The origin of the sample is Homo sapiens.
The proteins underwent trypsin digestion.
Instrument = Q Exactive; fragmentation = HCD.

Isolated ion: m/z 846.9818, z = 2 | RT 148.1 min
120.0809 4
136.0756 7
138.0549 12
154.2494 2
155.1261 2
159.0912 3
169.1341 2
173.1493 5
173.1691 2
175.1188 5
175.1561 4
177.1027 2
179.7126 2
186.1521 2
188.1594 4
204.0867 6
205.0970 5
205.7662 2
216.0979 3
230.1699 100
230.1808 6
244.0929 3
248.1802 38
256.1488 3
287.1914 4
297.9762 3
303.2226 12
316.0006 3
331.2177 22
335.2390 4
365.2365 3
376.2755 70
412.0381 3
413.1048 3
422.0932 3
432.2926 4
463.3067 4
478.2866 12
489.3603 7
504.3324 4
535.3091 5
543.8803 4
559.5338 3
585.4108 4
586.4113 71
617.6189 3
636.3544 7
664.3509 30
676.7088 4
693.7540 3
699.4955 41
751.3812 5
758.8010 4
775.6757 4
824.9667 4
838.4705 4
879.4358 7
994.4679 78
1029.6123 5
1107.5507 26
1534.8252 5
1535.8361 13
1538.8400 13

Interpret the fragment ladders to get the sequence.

The neutral mass calculated from the precursor m/z 846.9818 and charge 2+ is 1691.949 Da.

From a start of water plus a proton (19.018), the y ions read from the C-terminal end:
y1 376.2755: +357.2577 = K(+229.16)
y2 489.3603: +113.0848 = L/I
y3 586.4113: +97.0510 = P
y4 699.4955: +113.0842 = L/I
y(n) 1029.6123: +330.1168 = residues left unassigned
What is left from the last y ion to MH+: 663.34 = residues left unassigned

Starting from a proton (1.007), the b series reads from the N-terminus:
b1 331.2177: +330.2104 = T with the terminal +229.16
b2 478.2866: +147.0689 = F
b3 535.3091: +57.0225 = G
b4 664.3509: +129.0418 = E
b5 751.3812: +87.0303 = S
b6 879.4358: +128.0546 = Q
b7 994.4679: +115.0321 = D
b8 1107.5507: +113.0828 = L/I
Taking water and the last b ion from MH+ leaves 567.40 = residues left unassigned

Peptide: [TMT6plex]-TFGESQDLPLK[TMT6plex] | calculated mass: 1691.950 Da. The steps do not tell L from I, so the letters chosen there are not shown by the ladders.

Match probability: 99%
Ions assigned:
imm. F 120.0809
int. FG-CO 177.1027
int. FG 205.0970
int. SQ 216.0979
intact tag 230.1699
int. QD 244.0929
a1 303.2226
b1 331.2177
y1 376.2755
b2 478.2866
y2 489.3603
b3 535.3091
y3 586.4113
a4 636.3544
b4 664.3509
y4 699.4955
b5 751.3812
parent-NH3^2+ 838.4705
b6 879.4358
b7 994.4679
y7 1029.6123
b8 1107.5507